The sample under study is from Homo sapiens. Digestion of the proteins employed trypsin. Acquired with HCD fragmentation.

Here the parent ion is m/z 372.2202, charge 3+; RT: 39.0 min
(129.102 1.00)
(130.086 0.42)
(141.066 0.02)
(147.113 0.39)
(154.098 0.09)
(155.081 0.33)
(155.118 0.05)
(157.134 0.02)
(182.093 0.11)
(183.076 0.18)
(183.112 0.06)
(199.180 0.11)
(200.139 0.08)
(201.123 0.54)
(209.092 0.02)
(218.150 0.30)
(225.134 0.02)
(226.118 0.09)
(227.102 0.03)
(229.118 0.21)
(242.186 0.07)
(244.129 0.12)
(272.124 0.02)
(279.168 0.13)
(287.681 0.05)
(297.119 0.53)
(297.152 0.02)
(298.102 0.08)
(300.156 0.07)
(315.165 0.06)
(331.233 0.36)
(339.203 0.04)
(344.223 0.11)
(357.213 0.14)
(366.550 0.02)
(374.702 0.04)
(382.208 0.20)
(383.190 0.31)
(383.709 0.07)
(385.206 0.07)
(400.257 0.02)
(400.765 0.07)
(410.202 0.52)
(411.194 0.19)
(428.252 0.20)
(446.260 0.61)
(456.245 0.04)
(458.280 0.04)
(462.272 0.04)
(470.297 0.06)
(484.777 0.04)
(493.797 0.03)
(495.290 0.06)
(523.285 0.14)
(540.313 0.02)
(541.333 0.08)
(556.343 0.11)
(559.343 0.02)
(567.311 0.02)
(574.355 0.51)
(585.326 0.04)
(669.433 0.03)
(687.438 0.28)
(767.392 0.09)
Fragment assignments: 147.113 = y1 +K, 218.150 = y2 +A, 331.233 = y3 +L, 446.260 = y4 +D, 574.355 = y5 +K, 287.681 = y5++, 687.438 = y6 +I, 344.223 = y6++, 400.765 = y7++ +I, 458.280 = y8++ +D, 493.797 = y9++ +A, 484.777 = b9++, 129.102 = y1-H2O, 130.086 = y1-NH3, 200.139 = y2-H2O, 201.123 = y2-NH3, 428.252 = y4-H2O, 556.343 = y5-H2O, 279.168 = y5-NH3++, 669.433 = y6-H2O, 182.093 = b2-H2O, 183.076 = b2-NH3, 297.119 = b3-H2O, 298.102 = b3-NH3, 410.202 = b4-H2O, 523.285 = b5-H2O, 767.392 = b7-NH3, 383.709 = b7-H2O++, 229.118 = internal DI, 242.186 = internal IK, 244.129 = internal KD, 300.156 = internal ADI, 357.213 = internal IKD, 470.297 = internal DIIK
Best match: QADIIKDLAK (almost certain, 99%)
PTMs: none; Precursor error: -0.5 ppm; Bonds covered: 9 of 9